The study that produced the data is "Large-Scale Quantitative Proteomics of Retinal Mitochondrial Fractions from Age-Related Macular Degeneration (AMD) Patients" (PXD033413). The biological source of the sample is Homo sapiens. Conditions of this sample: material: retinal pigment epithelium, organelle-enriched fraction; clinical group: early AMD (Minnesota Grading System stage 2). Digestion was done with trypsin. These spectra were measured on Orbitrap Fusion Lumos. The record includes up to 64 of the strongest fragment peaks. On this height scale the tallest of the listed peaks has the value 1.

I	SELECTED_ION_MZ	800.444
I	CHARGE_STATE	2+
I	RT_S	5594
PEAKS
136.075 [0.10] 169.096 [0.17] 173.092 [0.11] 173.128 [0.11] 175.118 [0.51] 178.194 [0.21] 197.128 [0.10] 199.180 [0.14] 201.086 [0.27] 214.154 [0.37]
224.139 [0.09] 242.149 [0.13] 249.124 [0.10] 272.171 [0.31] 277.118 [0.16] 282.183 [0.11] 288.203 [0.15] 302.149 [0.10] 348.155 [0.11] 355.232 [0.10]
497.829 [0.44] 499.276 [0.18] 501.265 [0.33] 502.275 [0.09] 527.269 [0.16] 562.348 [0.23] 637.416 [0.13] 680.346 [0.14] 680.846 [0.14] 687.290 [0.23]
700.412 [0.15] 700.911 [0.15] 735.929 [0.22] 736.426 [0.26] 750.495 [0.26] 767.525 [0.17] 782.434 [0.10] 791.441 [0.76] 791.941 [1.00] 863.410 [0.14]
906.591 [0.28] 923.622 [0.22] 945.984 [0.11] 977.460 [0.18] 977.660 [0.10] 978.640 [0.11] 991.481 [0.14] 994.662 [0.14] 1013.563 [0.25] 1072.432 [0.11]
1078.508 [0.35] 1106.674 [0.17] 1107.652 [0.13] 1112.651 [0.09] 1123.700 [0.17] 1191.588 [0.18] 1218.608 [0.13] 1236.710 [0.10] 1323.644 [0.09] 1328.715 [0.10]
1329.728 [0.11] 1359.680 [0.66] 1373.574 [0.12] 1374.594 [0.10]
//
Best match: EAFEEAGVLLLRPR - very high, 99%
Calculated monoisotopic mass: 1598.8780 Da
Bonds covered: 9 of 13
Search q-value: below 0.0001
Protein match: Acyl-coenzyme A diphosphatase NUDT19 (NUDT19, A8MXV4)
Location: 131-144
Precursor neutral mass: 1598.873 Da
Labelled peaks: 175.118 [y1]; 272.171 [y2]; 767.525 [y6]; 923.622 [y8]; 994.662 [y9]; 497.829 [y9++]; 1123.700 [y10]; 562.348 [y10++]; 700.412 [y12++]; 735.929 [y13++]; 201.086 [b2]; 348.155 [b3]; 1328.715 [b12]; 637.416 [y5-NH3]; 750.495 [y6-NH3]; 906.591 [y8-NH3]; 1106.674 [y10-NH3]; 173.092 [a2]; 791.441 [p-H2O++]; 791.941 [p-NH3++]; 249.124 [int. FE-CO]; 277.118 [int. FE]; 700.911 [y12++ isotope]; 736.426 [y13++ isotope]; 1329.728 [b12 isotope]